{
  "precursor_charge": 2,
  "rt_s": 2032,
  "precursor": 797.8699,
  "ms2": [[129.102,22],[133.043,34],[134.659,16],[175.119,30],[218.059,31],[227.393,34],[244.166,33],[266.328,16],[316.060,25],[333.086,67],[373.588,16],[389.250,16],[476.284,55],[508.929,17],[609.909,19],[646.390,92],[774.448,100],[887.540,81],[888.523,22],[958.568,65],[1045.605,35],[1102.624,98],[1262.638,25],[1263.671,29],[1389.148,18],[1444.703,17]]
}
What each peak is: 175.119 (y1) | 389.250 (y3) | 476.284 (y4) | 646.390 (y6) | 774.448 (y7) | 887.540 (y8) | 958.568 (y9) | 1045.605 (y10) | 1102.624 (y11) | 218.059 (b2) | 333.086 (b3) | 133.043 (a1)
Leading candidate: C(+57.02)GDC(+57.02)GSALQGISTLR
ID confidence: 0.99
Modifications: carbamidomethylation on C1 and carbamidomethylation on C4
Chemical formula: C62H107N21O24S2
Calculated mass: 1593.7239 Da
Matched intensity: 69%
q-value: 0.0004
Neutral mass: 1593.725 Da
Order not shown by the fragments: C1-G2, G10-I11, T13-L14

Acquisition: Species in the dataset: Escherichia coli and Saccharomyces cerevisiae. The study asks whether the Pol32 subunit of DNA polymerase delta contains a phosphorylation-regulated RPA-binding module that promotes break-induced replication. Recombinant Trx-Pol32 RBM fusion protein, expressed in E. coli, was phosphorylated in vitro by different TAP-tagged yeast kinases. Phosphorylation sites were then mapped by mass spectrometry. Sample details: material: recombinant Trx-Pol32 RBM (aa 248-264) fusion protein expressed in E. coli; treatment: in vitro kinase reaction with TAP-tagged Cka2. The peptides come from proteins digested with trypsin. Acquisition: HCD on Orbitrap Exploris 480.